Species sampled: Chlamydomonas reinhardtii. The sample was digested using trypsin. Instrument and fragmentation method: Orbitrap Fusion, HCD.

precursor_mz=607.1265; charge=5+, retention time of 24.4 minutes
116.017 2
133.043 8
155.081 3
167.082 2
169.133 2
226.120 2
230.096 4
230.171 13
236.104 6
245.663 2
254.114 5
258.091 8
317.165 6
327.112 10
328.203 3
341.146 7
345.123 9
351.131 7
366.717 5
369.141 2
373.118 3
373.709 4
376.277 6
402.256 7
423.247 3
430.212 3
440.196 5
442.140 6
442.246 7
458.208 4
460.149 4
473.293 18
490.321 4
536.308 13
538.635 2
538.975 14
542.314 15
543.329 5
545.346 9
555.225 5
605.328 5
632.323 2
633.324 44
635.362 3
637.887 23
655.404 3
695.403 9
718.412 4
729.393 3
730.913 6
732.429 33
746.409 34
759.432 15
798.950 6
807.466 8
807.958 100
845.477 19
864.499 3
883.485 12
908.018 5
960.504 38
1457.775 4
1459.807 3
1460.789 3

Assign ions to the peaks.
807.96,y11++
633.32,b4+
960.50,b7+
746.41,b5+
732.43,y4+
637.89,y7++
845.48,b6+
473.29,b3+
759.43,y10++
538.98,y11+++
230.17,cleaved tag
536.31,y2+
327.11,internal-PC[+57.0215]S-H2O
545.35,y5++
345.12,internal-PC[+57.0215]S
695.40,y8++
258.09,internal-PC[+57.0215]
133.04,immonium C(cam)
402.26,b2+
341.15,internal-PGAD
376.28,y1+
798.95,y11-H2O++
730.91,y9++
366.72,y4++
605.33,a4+
908.02,y13++
718.41,a5+
460.15,internal-DPC[+57.0215]S
458.21,internal-PC[+57.0215]SI
230.10,internal-PC[+57.0215]-CO
373.12,internal-DPC[+57.0215]
155.08,internal-PG
864.50,y12++
226.12,internal-PGA

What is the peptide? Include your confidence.
1) [+229.1629]-TAAC[+57.0215]LVDPC[+57.0215]SIPGADGQK[+229.1629]PVC[+57.0215]K[+229.1629] (high)

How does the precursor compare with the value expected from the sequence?
m/z calculated: 607.1255. Resulting error: +1.7 ppm.

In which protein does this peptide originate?
Kazal-like domain-containing protein (CHLRE_14g632450v5, A0A2K3CYT0), residues 216 to 237.

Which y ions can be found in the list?
y1, y2, y4, y5, y7, y8, y9, y10, y11, y12 and y13.